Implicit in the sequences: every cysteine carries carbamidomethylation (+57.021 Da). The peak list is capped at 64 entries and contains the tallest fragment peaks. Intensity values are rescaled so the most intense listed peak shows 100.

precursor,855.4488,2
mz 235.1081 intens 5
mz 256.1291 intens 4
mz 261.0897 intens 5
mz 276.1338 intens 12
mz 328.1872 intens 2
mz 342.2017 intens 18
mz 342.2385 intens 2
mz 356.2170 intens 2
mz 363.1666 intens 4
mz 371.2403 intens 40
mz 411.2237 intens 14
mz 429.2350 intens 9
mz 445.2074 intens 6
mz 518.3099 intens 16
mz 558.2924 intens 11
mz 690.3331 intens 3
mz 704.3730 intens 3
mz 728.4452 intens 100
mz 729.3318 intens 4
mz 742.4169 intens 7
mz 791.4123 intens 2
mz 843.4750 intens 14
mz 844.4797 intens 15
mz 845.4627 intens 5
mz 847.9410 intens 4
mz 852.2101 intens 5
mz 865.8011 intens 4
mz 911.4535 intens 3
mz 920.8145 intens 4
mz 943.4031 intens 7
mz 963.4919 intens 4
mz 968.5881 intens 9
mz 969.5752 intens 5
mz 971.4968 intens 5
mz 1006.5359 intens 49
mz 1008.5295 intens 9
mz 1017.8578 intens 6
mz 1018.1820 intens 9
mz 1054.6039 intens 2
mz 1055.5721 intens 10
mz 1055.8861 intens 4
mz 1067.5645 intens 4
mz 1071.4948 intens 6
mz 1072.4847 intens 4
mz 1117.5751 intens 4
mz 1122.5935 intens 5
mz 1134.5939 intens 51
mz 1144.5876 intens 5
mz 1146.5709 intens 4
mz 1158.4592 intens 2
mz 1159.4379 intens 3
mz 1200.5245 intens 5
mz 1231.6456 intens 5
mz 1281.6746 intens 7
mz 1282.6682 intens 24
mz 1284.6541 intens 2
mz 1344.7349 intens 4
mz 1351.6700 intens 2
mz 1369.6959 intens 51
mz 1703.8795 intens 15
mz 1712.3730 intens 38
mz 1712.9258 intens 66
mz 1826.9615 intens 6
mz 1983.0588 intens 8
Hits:
1) DLLSFQYDPIFPVR (prob. 99%)
Formula: C82H120N18O22 | Share of listed intensity explained: 48% | Bonds covered: 8 of 13 | Protein match: Cytosolic purine 5'-nucleotidase (NEMVEDRAFT_v1g179376, A7RLG5) | Position in protein: 77-90 | Precursor neutral mass: 1708.883 Da
Identified fragments: y3 +PVR (371.2403), y4 +F (518.3099), y6 +PI (728.4452), y7 +D (843.4750), y8 +Y (1006.5359), y9 +Q (1134.5939), y10 +F (1281.6746), b3 +DLL (342.2017), b4 +S (429.2350), y9-NH3 (1117.5751), y11-NH3 (1351.6700), b4-H2O (411.2237), b5-H2O (558.2924), internal-SF (235.1081), internal-FQ (276.1338), internal-SFQ (363.1666), y7 isotope (844.4797)

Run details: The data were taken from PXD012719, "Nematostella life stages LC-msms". The sample was prepared from Nematostella vectensis. Digest: trypsin. Instrument of acquisition: Q Exactive. Charge deconvolution was applied to those fragments whose charge was readable.